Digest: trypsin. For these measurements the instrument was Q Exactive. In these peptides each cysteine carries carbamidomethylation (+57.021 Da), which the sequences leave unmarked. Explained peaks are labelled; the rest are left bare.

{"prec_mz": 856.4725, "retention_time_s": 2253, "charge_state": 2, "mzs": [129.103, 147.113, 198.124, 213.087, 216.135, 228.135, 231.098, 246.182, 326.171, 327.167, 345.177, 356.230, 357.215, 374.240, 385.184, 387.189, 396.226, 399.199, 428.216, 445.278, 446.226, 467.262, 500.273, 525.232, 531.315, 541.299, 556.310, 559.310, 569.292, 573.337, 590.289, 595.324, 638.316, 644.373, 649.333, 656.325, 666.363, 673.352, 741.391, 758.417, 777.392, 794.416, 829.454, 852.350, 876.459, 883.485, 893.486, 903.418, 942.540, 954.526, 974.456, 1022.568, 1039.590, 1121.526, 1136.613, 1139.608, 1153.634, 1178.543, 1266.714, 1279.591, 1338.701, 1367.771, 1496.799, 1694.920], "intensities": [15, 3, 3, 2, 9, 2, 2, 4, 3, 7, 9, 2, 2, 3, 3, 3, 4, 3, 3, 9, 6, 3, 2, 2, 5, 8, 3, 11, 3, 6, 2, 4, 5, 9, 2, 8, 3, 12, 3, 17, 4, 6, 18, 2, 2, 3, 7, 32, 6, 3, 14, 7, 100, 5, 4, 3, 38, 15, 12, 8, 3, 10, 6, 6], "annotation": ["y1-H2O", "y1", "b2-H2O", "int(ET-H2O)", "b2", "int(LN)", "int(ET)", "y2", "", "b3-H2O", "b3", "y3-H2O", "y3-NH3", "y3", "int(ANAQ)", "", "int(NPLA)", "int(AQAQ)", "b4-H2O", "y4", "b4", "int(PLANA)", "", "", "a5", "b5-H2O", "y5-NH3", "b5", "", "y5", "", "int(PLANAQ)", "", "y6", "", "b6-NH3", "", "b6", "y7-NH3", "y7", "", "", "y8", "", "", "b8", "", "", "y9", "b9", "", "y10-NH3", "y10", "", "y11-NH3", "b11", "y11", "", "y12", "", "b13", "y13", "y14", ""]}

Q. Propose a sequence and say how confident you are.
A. {"SKETLNPLANAQAQVK": 0.99}

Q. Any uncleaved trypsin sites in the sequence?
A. 1 in total, after K2.

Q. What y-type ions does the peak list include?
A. y1, y2, y3, y4, y5, y6, y7, y8, y9, y10, y11, y12, y13 and y14.

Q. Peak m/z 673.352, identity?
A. The peak at m/z 673.352 comes from b6, that is, the first 6 residues (SKETLN), charge 1+.

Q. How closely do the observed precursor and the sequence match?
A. The m/z should be 856.4705 in theory, so the error is +2.3 ppm.